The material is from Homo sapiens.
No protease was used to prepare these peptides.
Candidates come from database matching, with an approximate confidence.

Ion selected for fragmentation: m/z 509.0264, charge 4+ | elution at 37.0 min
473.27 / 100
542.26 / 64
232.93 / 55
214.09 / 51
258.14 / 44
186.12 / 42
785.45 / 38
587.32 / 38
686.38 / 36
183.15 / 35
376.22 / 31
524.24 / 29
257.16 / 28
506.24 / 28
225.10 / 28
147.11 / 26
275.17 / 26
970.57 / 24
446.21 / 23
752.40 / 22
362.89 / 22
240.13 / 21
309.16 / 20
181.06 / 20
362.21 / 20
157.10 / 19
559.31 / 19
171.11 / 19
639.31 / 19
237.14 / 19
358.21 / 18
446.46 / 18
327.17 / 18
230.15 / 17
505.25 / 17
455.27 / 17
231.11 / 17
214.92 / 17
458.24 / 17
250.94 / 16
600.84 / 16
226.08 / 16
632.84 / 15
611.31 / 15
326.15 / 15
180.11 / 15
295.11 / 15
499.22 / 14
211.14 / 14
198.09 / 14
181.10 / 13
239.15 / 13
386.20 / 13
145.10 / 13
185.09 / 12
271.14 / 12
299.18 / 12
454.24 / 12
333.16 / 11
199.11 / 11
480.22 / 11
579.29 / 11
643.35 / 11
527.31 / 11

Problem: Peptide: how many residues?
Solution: The peptide is 18 residues long.

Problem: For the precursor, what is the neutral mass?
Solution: 2032.076 Da, the result of (m/z minus 1.00728) times 4.

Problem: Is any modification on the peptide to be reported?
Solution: Yes (oxidation on M9).

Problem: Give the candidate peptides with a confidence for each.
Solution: QNTKSPLFM[Oxidation]GKVVNPTQK
Match confidence: 99%

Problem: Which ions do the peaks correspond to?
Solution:
473.27 y4
542.26 b5-NH3
258.14 y2-NH3
186.12 int(GK)
785.45 y7
587.32 y5
686.38 y6
183.15 int(PL-CO)
376.22 y3
257.16 y2-H2O
225.10 b2-H2O
147.11 y1
275.17 y2
970.57 y9
752.40 b7-NH3
309.16 int(PTQ-H2O)
157.10 int(SP-CO)
559.31 y10++
171.11 int(PT-CO)
639.31 b6-NH3
237.14 y4++
358.21 y3-H2O
327.17 int(PTQ)
230.15 int(TK)
505.25 int(PLFM[Oxidation])
600.84 y11-CH4SO++
226.08 b2-NH3
632.84 y11++
326.15 b3-H2O
295.11 int(FM[Oxidation])
211.14 int(PL)
181.10 int(PT-H2O)
185.09 int(SP)
271.14 b5-H2O++
454.24 b4-H2O
333.16 int(M[Oxidation]GK)
199.11 int(PT)
480.22 int(FM[Oxidation]GK)
527.31 y10-CH4SO++

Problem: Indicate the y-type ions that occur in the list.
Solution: y1, y2, y3, y4, y5, y6, y7, y9, y10 and y11.